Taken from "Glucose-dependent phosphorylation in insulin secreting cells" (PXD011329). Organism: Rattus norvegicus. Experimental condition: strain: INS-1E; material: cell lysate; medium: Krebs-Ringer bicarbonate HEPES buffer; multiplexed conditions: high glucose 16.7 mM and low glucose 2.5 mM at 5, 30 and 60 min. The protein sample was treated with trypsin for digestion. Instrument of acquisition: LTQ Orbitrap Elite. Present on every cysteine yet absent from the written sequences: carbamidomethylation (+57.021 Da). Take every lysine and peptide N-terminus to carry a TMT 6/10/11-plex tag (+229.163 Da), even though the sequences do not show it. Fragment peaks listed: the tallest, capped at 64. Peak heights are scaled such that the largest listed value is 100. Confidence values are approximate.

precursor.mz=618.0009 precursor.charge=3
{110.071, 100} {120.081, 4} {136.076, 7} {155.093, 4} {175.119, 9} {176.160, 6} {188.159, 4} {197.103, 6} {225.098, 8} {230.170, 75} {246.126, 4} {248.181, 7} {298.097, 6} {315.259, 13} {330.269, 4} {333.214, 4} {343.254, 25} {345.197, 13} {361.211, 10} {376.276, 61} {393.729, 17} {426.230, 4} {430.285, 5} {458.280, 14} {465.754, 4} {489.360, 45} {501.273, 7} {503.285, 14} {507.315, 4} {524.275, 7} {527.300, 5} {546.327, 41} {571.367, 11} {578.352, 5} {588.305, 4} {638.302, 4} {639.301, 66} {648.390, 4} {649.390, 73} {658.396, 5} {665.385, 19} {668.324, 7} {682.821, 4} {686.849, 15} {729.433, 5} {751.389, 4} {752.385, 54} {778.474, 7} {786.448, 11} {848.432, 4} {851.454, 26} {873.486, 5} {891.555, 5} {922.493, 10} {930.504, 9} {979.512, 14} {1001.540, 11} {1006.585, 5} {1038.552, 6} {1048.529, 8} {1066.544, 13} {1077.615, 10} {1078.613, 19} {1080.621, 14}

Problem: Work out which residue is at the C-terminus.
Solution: Residue: lysine (K).

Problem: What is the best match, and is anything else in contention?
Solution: MYDLVAGSHCLK
Confidence in the match: high
Other contenders: n/a

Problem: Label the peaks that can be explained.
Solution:
- imm. H, 110.071
- imm. Y, 136.076
- int(SH-28), 197.103
- int(SH), 225.098
- cleaved tag, 230.170
- int(HC), 298.097
- a1, 333.214
- b1, 361.211
- y1, 376.276
- y4^2, 393.729
- y6^2, 465.754
- y2, 489.360
- y7^2, 501.273
- b2, 524.275
- b3, 639.301
- y3, 649.390
- b4, 752.385
- y4, 786.448
- b5, 851.454
- y5, 873.486
- b6, 922.493
- y6, 930.504
- b7, 979.512
- y7, 1001.540
- a8, 1038.552
- b8-18, 1048.529
- b8, 1066.544

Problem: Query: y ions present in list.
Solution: y1, y2, y3, y4, y5, y6 and y7.

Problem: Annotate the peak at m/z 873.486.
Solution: Peak at m/z 873.486, assigned y5: the last 5 residues (SHCLK), charge 1+.

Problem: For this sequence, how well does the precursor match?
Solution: The m/z calculates to 618.0002, so the error is +1.1 ppm.

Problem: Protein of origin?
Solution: Glycerol-3-phosphate dehydrogenase, mitochondrial (Gpd2, P35571), residues 179 to 190 (shared; other genes: 1).